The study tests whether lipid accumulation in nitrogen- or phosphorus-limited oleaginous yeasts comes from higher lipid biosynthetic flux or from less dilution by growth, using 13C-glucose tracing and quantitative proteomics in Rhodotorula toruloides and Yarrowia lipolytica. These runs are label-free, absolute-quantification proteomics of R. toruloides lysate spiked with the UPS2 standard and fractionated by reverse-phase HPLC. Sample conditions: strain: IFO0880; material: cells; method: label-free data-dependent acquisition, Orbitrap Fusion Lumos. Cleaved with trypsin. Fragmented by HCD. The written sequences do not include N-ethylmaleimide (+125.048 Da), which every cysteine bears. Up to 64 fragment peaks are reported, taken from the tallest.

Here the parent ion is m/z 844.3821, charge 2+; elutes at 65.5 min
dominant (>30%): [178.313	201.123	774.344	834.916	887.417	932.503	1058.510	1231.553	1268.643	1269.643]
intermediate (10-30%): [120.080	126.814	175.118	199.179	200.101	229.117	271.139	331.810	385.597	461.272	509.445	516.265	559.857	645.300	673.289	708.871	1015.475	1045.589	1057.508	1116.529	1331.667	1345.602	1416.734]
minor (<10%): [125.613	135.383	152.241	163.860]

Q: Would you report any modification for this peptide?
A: None.

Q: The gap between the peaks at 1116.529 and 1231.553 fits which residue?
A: Difference 115.024, in line with aspartate (D) (residue mass 115.027).

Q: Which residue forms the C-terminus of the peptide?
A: R, arginine.

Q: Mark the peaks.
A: y1 (175.118), a2 (201.123), b2 (229.117), y3 (516.265), y4 (645.300), y5 (774.344), y6 (887.417), y7 (1015.475), y8 (1116.529), y9 (1231.553), y10 (1345.602)

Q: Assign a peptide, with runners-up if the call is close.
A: DLNNDTQIEECLR
Chance of being right: 0.99

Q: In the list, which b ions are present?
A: b2.

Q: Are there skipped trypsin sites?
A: Zero missed sites.